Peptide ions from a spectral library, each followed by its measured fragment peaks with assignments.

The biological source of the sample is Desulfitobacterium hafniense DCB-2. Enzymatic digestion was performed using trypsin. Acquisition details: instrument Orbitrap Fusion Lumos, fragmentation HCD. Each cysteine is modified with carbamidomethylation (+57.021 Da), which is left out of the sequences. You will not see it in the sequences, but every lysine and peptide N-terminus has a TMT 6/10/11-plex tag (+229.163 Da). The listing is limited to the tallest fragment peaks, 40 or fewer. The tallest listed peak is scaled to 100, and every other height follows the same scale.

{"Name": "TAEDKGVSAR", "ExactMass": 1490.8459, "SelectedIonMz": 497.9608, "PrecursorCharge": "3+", "msms": [[158.094, 12.4, "y1-NH3"], [175.121, 38.8, "y1"], [176.161, 5.6], [188.161, 5.1], [229.132, 5.7, "y2-NH3"], [230.172, 34.5, "whole tag"], [303.226, 5.5, "a1"], [316.165, 6.7, "y3-NH3"], [331.221, 10.0, "b1"], [402.259, 7.8, "b2"], [423.776, 39.2, "y6++"], [481.290, 9.3, "y7++"], [489.283, 8.3, "y5"], [492.291, 8.5], [502.300, 6.1, "b5++"], [530.811, 25.1, "b6++"], [566.348, 17.3], [580.346, 13.6, "b7++"], [581.330, 12.7, "y9++"], [609.864, 5.0], [614.857, 7.0, "b8-H2O++"], [623.862, 14.3, "b8++"], [631.854, 14.5], [632.356, 15.3], [645.383, 5.6], [646.330, 30.1, "b4"], [658.863, 13.1], [659.364, 14.9, "int. EDKG"], [667.373, 56.1], [667.874, 100.0], [669.378, 56.5], [688.416, 9.1], [691.426, 5.0], [692.424, 5.0], [1105.573, 5.2], [1158.586, 6.3], [1159.589, 6.3], [1175.610, 19.3], [1181.631, 11.5], [1183.624, 11.0]]}
Confidence in the match: near certain

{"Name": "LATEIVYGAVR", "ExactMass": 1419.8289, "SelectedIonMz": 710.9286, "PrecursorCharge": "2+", "msms": [[116.072, 13.9], [120.082, 8.8], [136.077, 16.3, "immonium Y"], [158.094, 10.4, "y1-NH3"], [175.120, 68.0, "y1"], [176.161, 11.5], [178.254, 31.8], [188.161, 14.7], [217.135, 12.2], [230.172, 100.0, "whole tag"], [246.158, 15.3], [254.095, 13.0], [257.163, 10.4, "y2-NH3"], [273.215, 37.3], [315.262, 18.9, "a1"], [343.258, 19.4, "b1"], [345.200, 77.6], [376.279, 16.3], [414.296, 12.3, "b2"], [473.332, 18.3], [515.344, 8.9, "b3"], [644.388, 41.2, "b4"], [657.805, 11.9], [757.473, 36.5, "b5"], [772.390, 11.1], [777.468, 14.0, "y7"], [790.399, 12.7], [856.542, 25.8, "b6"], [970.408, 14.9], [1007.560, 17.7, "y9"], [1075.539, 20.4], [1076.543, 77.9], [1076.625, 13.3, "b8"], [1078.597, 34.6, "y10"], [1191.681, 17.4], [1262.605, 11.0], [1262.720, 30.3], [1263.611, 14.1], [1265.727, 18.0], [1266.729, 22.6]]}
Confidence in the match: near certain

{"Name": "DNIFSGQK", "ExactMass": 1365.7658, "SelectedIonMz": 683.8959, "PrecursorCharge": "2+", "msms": [[116.072, 9.1], [120.082, 9.1, "immonium F"], [173.130, 5.9], [173.151, 8.1], [175.121, 6.5], [176.161, 8.6], [178.252, 69.7], [188.161, 13.0], [202.784, 5.9], [230.172, 100.0, "whole tag"], [231.971, 6.2], [295.102, 5.9], [296.404, 6.3], [301.246, 12.2], [345.201, 28.0, "b1"], [368.988, 5.7], [376.280, 33.4, "y1"], [420.853, 5.8], [431.249, 15.9, "a2"], [459.245, 56.8, "b2"], [490.011, 6.2], [504.339, 6.8, "y2"], [544.335, 39.0, "a3"], [552.816, 5.9], [561.362, 16.3, "y3"], [572.331, 28.5, "b3"], [612.981, 5.7], [648.395, 16.6, "y4"], [674.245, 7.0], [691.407, 7.1, "a4"], [719.399, 17.0, "b4"], [795.463, 25.4, "y5"], [806.432, 12.1, "b5"], [908.548, 9.6, "y6"], [1022.592, 9.9, "y7"], [1137.621, 7.1], [1208.657, 16.2], [1211.664, 9.9], [1212.659, 11.4], [1249.491, 6.6]]}
Confidence in the match: near certain

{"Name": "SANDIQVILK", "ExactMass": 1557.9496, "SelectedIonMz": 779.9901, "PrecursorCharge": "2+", "msms": [[176.161, 4.8], [178.253, 6.1], [188.161, 5.5], [230.172, 51.2, "whole tag"], [230.179, 4.7], [289.210, 6.4, "a1"], [301.117, 4.3, "int. AND"], [317.205, 14.6, "b1"], [344.216, 6.7], [360.248, 5.7, "a2"], [376.279, 36.7, "y1"], [388.243, 10.3, "b2"], [474.292, 4.6, "a3"], [489.364, 30.7, "y2"], [502.287, 10.9, "b3"], [545.330, 6.4], [602.449, 26.4, "y3"], [617.315, 100.0, "b4"], [701.519, 16.9, "y4"], [730.400, 28.3, "b5"], [747.427, 5.4], [770.983, 5.0, "parent-H2O++"], [771.476, 6.7, "parent-NH3++"], [787.458, 4.3], [788.460, 6.2], [812.552, 4.7, "y5-NH3"], [829.578, 14.1, "y5"], [830.464, 10.6, "a6"], [858.459, 70.8, "b6"], [929.533, 7.4, "a7"], [942.663, 16.7, "y6"], [957.528, 46.5, "b7"], [1057.691, 4.2, "y7"], [1070.613, 27.8, "b8"], [1183.697, 10.0, "b9"], [1242.772, 5.0, "y9"], [1329.803, 5.6], [1400.843, 19.7], [1403.850, 10.0], [1404.848, 12.5]]}
Confidence in the match: near certain

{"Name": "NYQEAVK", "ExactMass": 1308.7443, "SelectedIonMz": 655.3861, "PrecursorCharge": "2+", "msms": [[136.077, 6.2, "immonium Y"], [173.151, 10.1], [176.161, 6.5], [186.154, 8.9], [188.161, 9.2], [230.172, 100.0, "whole tag"], [230.179, 6.7], [292.132, 6.3, "int. YQ"], [316.221, 18.4, "a1"], [344.217, 63.0, "b1"], [376.280, 63.7, "y1"], [475.349, 26.8, "y2"], [479.287, 30.9, "a2"], [507.282, 34.0, "b2"], [524.308, 6.7], [546.387, 43.0, "y3"], [607.346, 14.4, "a3"], [635.341, 40.5, "b3"], [646.873, 26.8, "parent-NH3++"], [657.420, 5.1, "y4-H2O"], [675.431, 29.8, "y4"], [736.390, 19.6, "a4"], [747.359, 5.5, "b4-NH3"], [764.385, 67.4, "b4"], [786.464, 10.6, "y5-NH3"], [803.490, 19.7, "y5"], [807.428, 10.1, "a5"], [818.397, 6.2, "b5-NH3"], [835.423, 61.0, "b5"], [906.498, 9.8, "a6"], [934.492, 35.7, "b6"], [952.504, 7.7], [966.555, 26.9, "y6"], [1080.599, 21.8], [1134.615, 10.4], [1137.623, 11.8], [1151.640, 47.9], [1152.636, 57.9], [1154.646, 43.3], [1155.644, 63.3]]}
Confidence in the match: near certain